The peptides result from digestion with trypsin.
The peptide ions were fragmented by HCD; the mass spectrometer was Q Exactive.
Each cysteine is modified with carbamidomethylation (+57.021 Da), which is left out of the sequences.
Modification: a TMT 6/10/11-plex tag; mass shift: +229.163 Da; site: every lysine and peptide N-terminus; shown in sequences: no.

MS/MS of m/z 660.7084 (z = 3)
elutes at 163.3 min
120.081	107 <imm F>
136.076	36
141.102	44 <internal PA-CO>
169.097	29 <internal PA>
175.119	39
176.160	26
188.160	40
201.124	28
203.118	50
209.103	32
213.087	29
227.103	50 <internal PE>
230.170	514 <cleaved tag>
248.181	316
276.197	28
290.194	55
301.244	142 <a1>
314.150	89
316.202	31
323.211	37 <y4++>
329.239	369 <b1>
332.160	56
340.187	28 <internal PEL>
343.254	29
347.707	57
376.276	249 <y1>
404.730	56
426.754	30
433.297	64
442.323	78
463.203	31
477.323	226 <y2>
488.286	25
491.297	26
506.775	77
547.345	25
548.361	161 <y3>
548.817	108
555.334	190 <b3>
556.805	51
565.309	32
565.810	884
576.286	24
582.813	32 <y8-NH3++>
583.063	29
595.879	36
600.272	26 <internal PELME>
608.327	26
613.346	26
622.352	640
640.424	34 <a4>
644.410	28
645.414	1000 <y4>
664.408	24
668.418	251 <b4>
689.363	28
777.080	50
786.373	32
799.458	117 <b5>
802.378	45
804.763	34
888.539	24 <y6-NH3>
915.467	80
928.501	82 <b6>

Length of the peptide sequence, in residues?
Peptide length = 13 residues.

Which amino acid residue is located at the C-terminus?
K = lysine.

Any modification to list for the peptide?
Yes, namely oxidation on M7.

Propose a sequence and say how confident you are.
VPELMEM(ox)FLPATK
Est. probability: 0.90

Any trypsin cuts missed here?
It has none.

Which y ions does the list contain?
y1, y2, y3 and y4.

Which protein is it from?
AP-1 complex subunit gamma-1 (AP1G1, O43747), residues 168 to 180.